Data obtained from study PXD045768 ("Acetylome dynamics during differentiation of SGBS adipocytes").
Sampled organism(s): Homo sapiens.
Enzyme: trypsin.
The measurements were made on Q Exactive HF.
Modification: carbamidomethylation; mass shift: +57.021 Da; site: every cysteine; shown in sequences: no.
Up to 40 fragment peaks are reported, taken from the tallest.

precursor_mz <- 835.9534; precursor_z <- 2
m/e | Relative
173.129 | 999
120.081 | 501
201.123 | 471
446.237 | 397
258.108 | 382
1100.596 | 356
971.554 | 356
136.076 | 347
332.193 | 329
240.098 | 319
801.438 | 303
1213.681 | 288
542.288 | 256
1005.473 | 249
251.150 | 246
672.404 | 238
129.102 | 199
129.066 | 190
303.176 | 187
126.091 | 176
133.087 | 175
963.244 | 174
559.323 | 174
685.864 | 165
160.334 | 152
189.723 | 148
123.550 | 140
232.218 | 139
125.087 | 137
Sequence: SIEQLEK[Acetyl]ELLNGQK (0.99)
Mods: acetylation on K7 | Calculated mass: 1669.8887 Da | Precursor mass error: +2.1 ppm | Share of listed intensity explained: 60% | Cleavages seen: 8 of 13 | Protein's organism: Homo sapiens | Measured neutral mass: 1669.892 Da
Marked peaks: 126.091 immonium K(ac)-NH3, 129.102 y1-H2O, 173.129 a2, 201.123 b2, 240.098 int. EQ-H2O, 258.108 int. EQ, 332.193 y3, 446.237 y4, 542.288 y5-NH3, 559.323 y5, 672.404 y6, 971.554 y8, 1100.596 y9, 1213.681 y10